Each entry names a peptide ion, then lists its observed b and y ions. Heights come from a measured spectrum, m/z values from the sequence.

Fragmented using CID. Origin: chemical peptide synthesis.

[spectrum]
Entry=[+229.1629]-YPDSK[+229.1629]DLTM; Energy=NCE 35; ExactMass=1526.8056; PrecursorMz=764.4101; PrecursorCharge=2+
m/z (Th), Intensity, assignment
393.234, 30, b1
525.305, 4, b5++
568.297, 4, y8++
582.819, 100, b6++
605.313, 53, b3
639.361, 20, b7++
689.885, 23, b8++
692.345, 2, b4
836.475, 1, y5
923.507, 54, y6
1038.534, 1, y7
1135.587, 60, y8

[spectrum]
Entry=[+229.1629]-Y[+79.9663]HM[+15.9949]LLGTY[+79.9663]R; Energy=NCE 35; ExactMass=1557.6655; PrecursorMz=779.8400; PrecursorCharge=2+
m/z (Th), Intensity, assignment
288.613, 3, y4++
345.155, 4, y5++
401.697, 1, y6++
418.149, 10, y2
435.693, 2, b4++
473.200, 21, b1
475.214, 3, y7++
492.235, 2, b5++
519.196, 13, y3
520.746, 2, b6++
543.744, 1, y8++
571.269, 6, b7++
576.218, 100, y4
610.259, 17, b2
689.302, 67, y5
692.784, 15, b8++
757.294, 72, b3
802.386, 14, y6
870.378, 29, b4
949.421, 10, y7
983.462, 75, b5
1040.484, 10, b6
1086.480, 19, y8
1141.531, 3, b7
1384.561, 12, b8

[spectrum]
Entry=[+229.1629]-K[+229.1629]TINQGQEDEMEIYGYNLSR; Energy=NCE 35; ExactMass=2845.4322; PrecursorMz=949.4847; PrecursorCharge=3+
m/z (Th), Intensity, assignment
344.742, 7, b2++
375.235, 1, y3
401.284, 3, b3++
458.305, 12, b4++
489.278, 5, y4
522.334, 9, b5++
550.845, 8, b6++
557.780, 1, y9++
587.428, 5, b1
614.874, 15, b7++
623.300, 1, y10++
652.341, 7, y5
679.396, 23, b8++
687.822, 3, y11++
688.476, 5, b2
709.363, 24, y6
736.909, 86, b9++
745.335, 1, y12++
801.560, 58, b3
866.951, 28, b11++
872.426, 51, y7
873.886, 26, y14++
902.396, 3, y15++
915.603, 14, b4
931.472, 100, b12++
966.426, 1, y16++
985.510, 24, y8
988.014, 43, b13++
1023.447, 1, y17++
1043.661, 7, b5
1069.546, 20, b14++
1098.056, 7, b15++
1100.683, 1, b6
1114.553, 22, y9
1179.588, 5, b16++
1228.741, 8, b7
1236.609, 7, b17++
1245.593, 15, y10
1293.151, 4, b18++
1336.667, 8, b19++
1357.784, 4, b8
1374.636, 14, y11
1472.811, 3, b9
1489.663, 9, y12
1601.854, 1, b10
1618.705, 3, y13
1803.785, 1, y15

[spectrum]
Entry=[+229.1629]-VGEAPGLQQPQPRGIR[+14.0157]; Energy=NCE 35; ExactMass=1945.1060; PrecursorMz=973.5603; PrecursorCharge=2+
m/z (Th), Intensity, assignment
329.239, 11, b1
359.240, 5, y3
386.260, 8, b2
515.303, 66, b3
586.340, 49, b4
603.857, 1, y10++
612.394, 8, y5
632.368, 4, y11++
680.894, 22, y12++
683.393, 3, b5
716.413, 100, y13++
740.414, 9, b6
780.934, 5, y14++
794.444, 9, b13++
809.445, 11, y15++
822.955, 4, b14++
837.505, 17, y7
853.498, 16, b7
879.497, 22, b15++
965.564, 56, y8
981.557, 16, b8
1093.623, 4, y9
1109.615, 38, b9
1206.668, 4, b10
1263.728, 3, y11
1334.727, 22, b11
1360.781, 18, y12
1431.779, 19, b12
1560.860, 1, y14
1587.880, 7, b13
1617.882, 4, y15
1644.902, 2, b14
1757.986, 18, b15

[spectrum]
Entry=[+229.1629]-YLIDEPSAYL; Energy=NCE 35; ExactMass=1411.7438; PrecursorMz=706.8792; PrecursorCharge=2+
m/z (Th), Intensity, assignment
295.165, 23, y2
550.287, 27, y5
619.402, 12, b3
679.330, 12, y6
734.429, 4, b4
794.357, 4, y7
863.471, 50, b5
1047.556, 4, b7
1118.593, 100, b8

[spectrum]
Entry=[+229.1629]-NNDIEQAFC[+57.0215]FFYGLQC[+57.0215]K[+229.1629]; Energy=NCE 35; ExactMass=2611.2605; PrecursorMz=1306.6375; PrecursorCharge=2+
m/z (Th), Intensity, assignment
376.276, 7, y1
458.256, 9, b2
536.306, 30, y2
573.283, 100, b3
646.339, 6, y8++
664.365, 34, y3
686.367, 22, b4
777.449, 5, y4
799.888, 9, y10++
815.410, 44, b5
834.471, 69, y5
835.407, 36, y11++
943.468, 97, b6
997.534, 94, y6
1014.505, 74, b7
1078.013, 12, y15++
1135.035, 4, y16++
1144.602, 64, y7
1161.574, 43, b8
1291.671, 14, y8
1321.604, 9, b9
1451.701, 61, y9
1468.673, 11, b10
1598.770, 48, y10
1615.741, 67, b11
1669.807, 27, y11
1778.805, 27, b12
1797.865, 42, y12
1926.908, 22, y13
1948.910, 9, b14

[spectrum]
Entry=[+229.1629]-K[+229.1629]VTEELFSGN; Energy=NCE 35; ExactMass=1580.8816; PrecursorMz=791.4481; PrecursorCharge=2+
m/z (Th), Intensity, assignment
424.183, 3, y4
523.318, 63, b5++
537.267, 2, y5
579.860, 90, b6++
587.428, 12, b1
653.395, 100, b7++
686.497, 13, b2
696.911, 66, b8++
725.421, 26, b9++
896.400, 1, y8
916.587, 8, b4
1045.629, 18, b5
1158.714, 21, b6
1305.782, 6, b7

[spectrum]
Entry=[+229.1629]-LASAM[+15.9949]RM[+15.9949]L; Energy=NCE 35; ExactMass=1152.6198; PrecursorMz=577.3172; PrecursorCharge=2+
m/z (Th), Intensity, assignment
279.137, 13, y2
343.254, 58, b1
406.194, 55, y7++
414.291, 45, b2
435.238, 10, y3
438.252, 100, b6++
501.323, 23, b3
511.770, 81, b7++
653.311, 10, y5
719.396, 26, b5
740.343, 29, y6
811.380, 81, y7
875.497, 10, b6

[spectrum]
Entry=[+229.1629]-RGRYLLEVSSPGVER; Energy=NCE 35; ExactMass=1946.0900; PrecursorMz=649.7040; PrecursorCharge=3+
m/z (Th), Intensity, assignment
230.629, 3, y4++
279.156, 4, y5++
300.201, 2, b3++
304.162, 1, y2
381.732, 2, b4++
386.271, 4, b1
415.722, 5, y8++
438.274, 4, b5++
443.293, 2, b2
460.251, 5, y4
480.243, 4, y9++
494.816, 9, b6++
536.785, 7, y10++
557.304, 21, y5
559.338, 30, b7++
593.327, 1, y11++
599.394, 4, b3
608.872, 6, b8++
674.859, 1, y12++
695.904, 5, b10++
731.368, 25, y7
744.430, 3, b11++
752.910, 2, y13++
772.941, 39, b12++
781.420, 20, y14++
822.475, 27, b13++
830.437, 31, y8
875.541, 3, b5
886.996, 100, b14++
959.479, 9, y9
1072.563, 4, y10
1185.647, 3, y11
1348.711, 2, y12

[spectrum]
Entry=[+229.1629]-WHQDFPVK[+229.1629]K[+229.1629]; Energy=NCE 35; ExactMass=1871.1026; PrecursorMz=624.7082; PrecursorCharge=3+
m/z (Th), Intensity, assignment
367.270, 3, y2++
376.276, 19, y1
398.701, 8, b4++
416.250, 7, b1
465.331, 21, y4++
472.235, 2, b5++
520.761, 2, b6++
538.865, 100, y5++
553.308, 8, b2
570.295, 96, b7++
596.379, 18, y6++
660.408, 7, y7++
681.367, 4, b3
728.937, 24, y8++
733.534, 2, y2
748.924, 15, b8++
796.394, 52, b4
929.655, 2, y4
943.462, 3, b5
1076.723, 3, y5
1191.750, 1, y6

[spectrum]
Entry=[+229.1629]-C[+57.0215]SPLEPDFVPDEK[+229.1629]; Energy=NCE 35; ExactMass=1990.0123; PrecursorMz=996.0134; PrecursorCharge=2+
m/z (Th), Intensity, assignment
376.276, 9, y1
390.201, 11, b1
477.233, 15, b2
505.318, 46, y2
574.286, 1, b3
620.345, 2, y3
687.370, 15, b4
717.398, 73, y4
757.901, 1, y11++
816.466, 100, y5
913.465, 2, b6
963.535, 46, y6
1028.492, 39, b7
1078.562, 2, y7
1175.615, 81, y8
1274.629, 33, b9
1304.657, 4, y9
1417.741, 2, y10
1486.708, 21, b11
1514.794, 11, y11
1601.826, 3, y12
1615.751, 4, b12

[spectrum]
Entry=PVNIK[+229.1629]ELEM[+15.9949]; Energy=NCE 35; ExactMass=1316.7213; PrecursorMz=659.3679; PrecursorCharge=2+
m/z (Th), Intensity, assignment
197.128, 3, b2
295.096, 13, y2
311.171, 14, b3
391.260, 6, b5++
408.180, 9, y3
424.255, 8, b4
447.744, 5, y5++
455.782, 14, b6++
504.286, 9, y6++
512.324, 24, b7++
537.222, 9, y4
561.307, 18, y7++
576.845, 100, b8++
610.842, 5, y8++
781.513, 26, b5
894.480, 29, y5
910.556, 23, b6
1007.564, 9, y6
1023.640, 53, b7
1121.607, 15, y7
1152.683, 14, b8